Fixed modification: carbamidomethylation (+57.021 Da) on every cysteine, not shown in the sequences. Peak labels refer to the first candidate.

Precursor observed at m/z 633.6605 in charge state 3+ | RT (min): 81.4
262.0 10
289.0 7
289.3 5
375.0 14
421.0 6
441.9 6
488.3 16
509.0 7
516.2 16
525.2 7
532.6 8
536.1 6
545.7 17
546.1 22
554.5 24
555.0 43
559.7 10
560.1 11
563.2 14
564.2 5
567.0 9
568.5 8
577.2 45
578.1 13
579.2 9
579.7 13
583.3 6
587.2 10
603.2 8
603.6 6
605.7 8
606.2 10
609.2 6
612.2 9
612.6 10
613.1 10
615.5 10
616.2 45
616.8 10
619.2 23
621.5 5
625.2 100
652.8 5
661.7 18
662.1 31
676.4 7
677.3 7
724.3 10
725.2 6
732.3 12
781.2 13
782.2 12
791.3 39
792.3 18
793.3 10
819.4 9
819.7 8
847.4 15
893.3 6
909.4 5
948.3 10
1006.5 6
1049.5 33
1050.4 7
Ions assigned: y2 +SR at 262.0, y5 +PFA at 577.2, y5^2 at 289.0, y6 +F at 724.3, y7 +G at 781.2, y10^2 +PET at 555.0, y11^2 +D at 612.6, b6 at 563.2, b7 +L at 676.4, b8 +D at 791.3, b11^2 +PET at 559.7, b13^2 +GF at 662.1, b16^2 +PFA at 819.4, y11-H2O^2 at 603.2, b4-H2O at 375.0, b13-H2O^2 at 652.8, b6 M+1 at 564.2, y5 M+1 at 578.1, b8 M+1 at 792.3
Proposed peptide: HAAIAVLDPETGFPFASR
Estimated confidence: 90%
Modifications: none | Mass error: -4.7 ppm | Backbone bonds with an ion: 7 of 17 | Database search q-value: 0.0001 | Observed mass: 1897.960 Da | Order not shown by the fragments: H1-V6, P9-T11, P14-A16, S17-R18

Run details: The sample derives from Rhizobium cf. leguminosarum. Conditions of this sample: material: whole cell lysate; treatment: sulfoquinovose. The protease here was trypsin. Fragmentation by CID; spectra measured on LTQ Orbitrap Elite. Fragments were measured at unit resolution, so match them within 0.5 m/z.